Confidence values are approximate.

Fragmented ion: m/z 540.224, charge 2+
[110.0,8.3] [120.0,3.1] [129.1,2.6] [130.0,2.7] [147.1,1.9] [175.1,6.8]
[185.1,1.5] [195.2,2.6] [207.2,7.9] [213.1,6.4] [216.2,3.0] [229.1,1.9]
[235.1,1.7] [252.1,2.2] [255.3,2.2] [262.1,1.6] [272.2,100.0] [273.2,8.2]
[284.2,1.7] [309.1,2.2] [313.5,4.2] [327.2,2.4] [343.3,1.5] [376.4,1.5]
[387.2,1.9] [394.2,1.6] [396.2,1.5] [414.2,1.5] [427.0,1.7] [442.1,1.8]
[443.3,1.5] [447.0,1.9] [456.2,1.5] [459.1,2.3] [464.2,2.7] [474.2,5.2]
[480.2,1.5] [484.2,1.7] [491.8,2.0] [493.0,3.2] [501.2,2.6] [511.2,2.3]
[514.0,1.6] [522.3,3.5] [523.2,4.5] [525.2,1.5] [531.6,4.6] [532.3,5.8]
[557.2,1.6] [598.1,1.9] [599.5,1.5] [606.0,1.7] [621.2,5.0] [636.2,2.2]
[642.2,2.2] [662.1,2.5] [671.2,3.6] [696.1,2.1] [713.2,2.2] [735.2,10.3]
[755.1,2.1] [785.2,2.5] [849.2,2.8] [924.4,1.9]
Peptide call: [Acetyl]-STNNM[Oxidation]SDPR, probability 99%
Chemical formula: C40H66N14O19S; Monoisotopic mass: 1078.4349 Da; Share of listed intensity explained: 50%; Bonds covered: 6 of 8; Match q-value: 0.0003; Protein match: PAT complex subunit Asterix (WDR83OS, Q9Y284); Location: 2-10
Ion assignments: 130.0 is b1, 175.1 is y1, 213.1 is b2-H2O, 272.2 is y2, 327.2 is b3-H2O, 459.1 is b4, 474.2 is y4, 621.2 is y5, 735.2 is y6

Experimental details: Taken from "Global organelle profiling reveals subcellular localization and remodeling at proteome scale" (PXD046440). The study's record names Homo sapiens and Human coronavirus OC43. The study maps the subcellular location of human proteins by immuno-capture of organelles and subcellular structures from HEK293 cells carrying CRISPR-introduced endogenous tags, followed by mass spectrometry. It also profiles how protein localization changes after infection with coronavirus OC43. A centrifugation-based nuclear/organelle/cytosol fractionation complements the immunoprecipitations. Proteolytic enzyme: trypsin. Fragmentation was carried out by HCD, with Orbitrap Fusion Lumos as the instrument. Low-resolution MS/MS; allow 0.5 m/z on fragment masses.